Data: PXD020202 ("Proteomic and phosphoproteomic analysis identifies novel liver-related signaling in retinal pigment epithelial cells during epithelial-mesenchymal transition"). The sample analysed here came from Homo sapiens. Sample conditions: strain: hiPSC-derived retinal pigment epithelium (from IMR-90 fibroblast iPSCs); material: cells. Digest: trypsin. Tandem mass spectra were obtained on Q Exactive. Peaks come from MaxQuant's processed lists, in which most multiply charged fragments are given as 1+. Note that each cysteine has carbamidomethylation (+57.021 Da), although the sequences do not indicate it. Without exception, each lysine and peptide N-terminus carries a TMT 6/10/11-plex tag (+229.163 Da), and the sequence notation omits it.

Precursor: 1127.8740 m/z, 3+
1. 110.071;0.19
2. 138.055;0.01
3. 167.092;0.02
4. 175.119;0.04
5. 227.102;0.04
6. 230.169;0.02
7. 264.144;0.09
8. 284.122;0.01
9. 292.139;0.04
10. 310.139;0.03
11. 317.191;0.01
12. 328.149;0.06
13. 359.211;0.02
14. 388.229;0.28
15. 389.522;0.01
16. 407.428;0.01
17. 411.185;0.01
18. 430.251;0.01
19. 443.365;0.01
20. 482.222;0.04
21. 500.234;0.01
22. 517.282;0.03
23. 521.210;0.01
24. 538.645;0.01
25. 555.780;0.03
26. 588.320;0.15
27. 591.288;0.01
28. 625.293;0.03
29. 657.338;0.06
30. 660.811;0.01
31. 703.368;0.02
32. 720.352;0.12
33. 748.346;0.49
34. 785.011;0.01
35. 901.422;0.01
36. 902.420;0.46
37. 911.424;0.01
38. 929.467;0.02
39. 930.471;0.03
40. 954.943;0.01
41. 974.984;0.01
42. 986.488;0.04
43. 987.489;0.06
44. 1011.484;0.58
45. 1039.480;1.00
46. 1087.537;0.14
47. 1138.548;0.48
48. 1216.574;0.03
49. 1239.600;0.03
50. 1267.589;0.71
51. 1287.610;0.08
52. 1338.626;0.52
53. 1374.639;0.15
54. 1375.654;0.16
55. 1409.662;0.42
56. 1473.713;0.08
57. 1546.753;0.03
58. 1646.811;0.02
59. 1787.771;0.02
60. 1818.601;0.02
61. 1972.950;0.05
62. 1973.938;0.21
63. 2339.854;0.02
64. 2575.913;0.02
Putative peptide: EASACPGHVEAAPETTAVSAETGPEVTDAAAR (99%)
Cleavages seen: 22 of 31
From protein: Protein MGARP (MGARP, Q8TDB4)
Protein positions: 135-166
Organism: Homo sapiens
Neutral mass: 3380.600 Da
Residues whose order the peaks leave open: P6-G7, P13-A17, P24-E25, V26-D28
Fragment matches: y1 = 175.119, y3 = 317.191, y4 = 388.229, y7 = 703.368, y9 = 929.467, y10 = 986.488, y11 = 1087.537, y12 = 1216.574, y13 = 1287.610, y14 = 1374.639, y15 = 1473.713, y20 = 1972.950, b1 = 359.211, b2 = 430.251, b3 = 517.282, b4 = 588.320, b5 = 748.346, b7 = 902.420, b8 = 1039.480, b9 = 1138.548, b10 = 1267.589, b11 = 1338.626, b12 = 1409.662, b17++ = 954.943, b10-H2O++ = 625.293, b11-H2O++ = 660.811, a5 = 720.352, a8 = 1011.484, a10 = 1239.600, PE internal = 227.102, GPE internal = 284.122, PGH internal = 292.139, PET-H2O internal = 310.139, PET internal = 328.149, PETTA internal = 500.234, PGHVEA internal = 591.288, immonium H = 110.071, cleaved tag = 230.169, y9 isotope = 930.471, y14 isotope = 1375.654